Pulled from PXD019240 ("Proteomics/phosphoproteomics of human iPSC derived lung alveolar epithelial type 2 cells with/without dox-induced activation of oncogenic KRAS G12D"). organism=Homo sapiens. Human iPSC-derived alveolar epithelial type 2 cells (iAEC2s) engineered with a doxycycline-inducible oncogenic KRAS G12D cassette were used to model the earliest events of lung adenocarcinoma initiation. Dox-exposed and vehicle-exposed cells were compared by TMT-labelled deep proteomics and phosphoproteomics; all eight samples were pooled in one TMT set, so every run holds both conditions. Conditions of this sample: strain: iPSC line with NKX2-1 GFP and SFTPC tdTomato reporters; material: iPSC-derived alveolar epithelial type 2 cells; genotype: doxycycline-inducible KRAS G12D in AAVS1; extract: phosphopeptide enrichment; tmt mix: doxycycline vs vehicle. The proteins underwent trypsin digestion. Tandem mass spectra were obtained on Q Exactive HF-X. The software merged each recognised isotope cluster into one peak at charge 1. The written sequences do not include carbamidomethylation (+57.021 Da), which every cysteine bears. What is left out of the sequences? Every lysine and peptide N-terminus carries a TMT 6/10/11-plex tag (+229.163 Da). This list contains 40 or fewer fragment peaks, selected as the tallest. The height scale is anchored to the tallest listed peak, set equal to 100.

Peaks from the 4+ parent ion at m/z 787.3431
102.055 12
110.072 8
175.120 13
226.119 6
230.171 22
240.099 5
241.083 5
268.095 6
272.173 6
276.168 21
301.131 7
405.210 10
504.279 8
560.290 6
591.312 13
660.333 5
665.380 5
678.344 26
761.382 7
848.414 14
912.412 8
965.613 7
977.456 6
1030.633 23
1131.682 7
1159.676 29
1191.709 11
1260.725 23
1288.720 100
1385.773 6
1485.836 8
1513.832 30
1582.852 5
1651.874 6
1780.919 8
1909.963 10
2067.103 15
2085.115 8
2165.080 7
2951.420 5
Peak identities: 175.120 is y1+, 276.168 is y2+, 405.210 is y3+, 504.279 is y4+, 591.312 is y5+, 678.344 is y6+, 912.412 is y8+, 560.290 is b3+, 1030.633 is b5+, 1159.676 is b6+, 1288.720 is b7+, 1385.773 is b8+, 1513.832 is b9+, 660.333 is y6-H2O+, 761.382 is y7-CH4SO+, 848.414 is y8-CH4SO+, 977.456 is y9-CH4SO+, 1582.852 is b10-H3PO4+, 1131.682 is a6+, 1260.725 is a7+, 1485.836 is a9+, 226.119 is internal-PQ, 102.055 is imm. E, 230.171 is whole tag
Candidates, best first:
#1 SENLKEEPQS(+79.97)S(+79.97)EEESM(+15.99)SSVETR | 0.85
#2 SENLKEEPQS(+79.97)SEEES(+79.97)M(+15.99)SSVETR | 0.05
Localization is not certain.
Precursor error: -0.6 ppm; Intensity explained: 77%; Protein match: Chromodomain-helicase-DNA-binding protein 9 (CHD9, Q3L8U1); Position in protein: 2049-2070; Neutral mass: 3145.343 Da; Residues whose order the peaks leave open: S1-N3, L4-K5, S10-E14, S15-M16